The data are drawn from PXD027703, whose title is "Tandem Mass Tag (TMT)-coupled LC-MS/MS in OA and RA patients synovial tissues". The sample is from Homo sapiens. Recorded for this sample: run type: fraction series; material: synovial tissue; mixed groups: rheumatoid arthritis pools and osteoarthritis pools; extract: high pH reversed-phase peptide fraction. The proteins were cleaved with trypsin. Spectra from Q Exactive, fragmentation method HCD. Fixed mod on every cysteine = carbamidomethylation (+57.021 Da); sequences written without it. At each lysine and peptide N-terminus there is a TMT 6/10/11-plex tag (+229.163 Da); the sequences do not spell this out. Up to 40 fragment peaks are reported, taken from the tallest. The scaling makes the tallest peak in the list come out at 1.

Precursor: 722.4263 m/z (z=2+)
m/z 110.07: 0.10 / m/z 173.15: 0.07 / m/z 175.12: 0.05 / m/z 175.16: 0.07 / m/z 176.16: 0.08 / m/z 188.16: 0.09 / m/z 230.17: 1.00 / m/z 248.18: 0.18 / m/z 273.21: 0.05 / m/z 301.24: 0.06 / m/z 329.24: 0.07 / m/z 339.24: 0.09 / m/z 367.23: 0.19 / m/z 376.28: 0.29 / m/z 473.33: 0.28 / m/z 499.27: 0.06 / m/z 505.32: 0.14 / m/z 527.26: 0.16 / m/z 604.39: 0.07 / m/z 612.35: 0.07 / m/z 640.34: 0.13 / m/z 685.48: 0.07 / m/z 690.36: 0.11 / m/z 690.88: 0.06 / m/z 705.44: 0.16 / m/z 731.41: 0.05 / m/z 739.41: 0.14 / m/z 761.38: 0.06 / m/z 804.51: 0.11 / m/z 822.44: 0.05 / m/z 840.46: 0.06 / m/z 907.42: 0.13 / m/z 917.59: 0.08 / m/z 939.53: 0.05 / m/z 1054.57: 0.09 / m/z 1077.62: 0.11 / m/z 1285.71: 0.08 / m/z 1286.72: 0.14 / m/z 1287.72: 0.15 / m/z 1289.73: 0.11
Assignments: 376.28 = y1+, 505.32 = y2+, 604.39 = y3+, 705.44 = y4+, 804.51 = y5+, 917.59 = y6+, 1077.62 = y7+, 367.23 = b1+, 527.26 = b2+, 640.34 = b3+, 739.41 = b4+, 840.46 = b5+, 939.53 = b6+, 822.44 = b5-H2O+, 339.24 = a1+, 499.27 = a2+, 612.35 = a3+, 110.07 = imm. H, 230.17 = cleaved tag
Top candidate: HCLVTVEK, 99%
PTMs: only the fixed ones; Molecular formula: C58[13C]8H112N14[15N]2O17S; Calculated monoisotopic mass: 1442.8321 Da; Precursor error: +4.1 ppm; Share of listed intensity explained: 60%; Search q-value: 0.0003; Organism: Homo sapiens; Observed mass: 1442.838 Da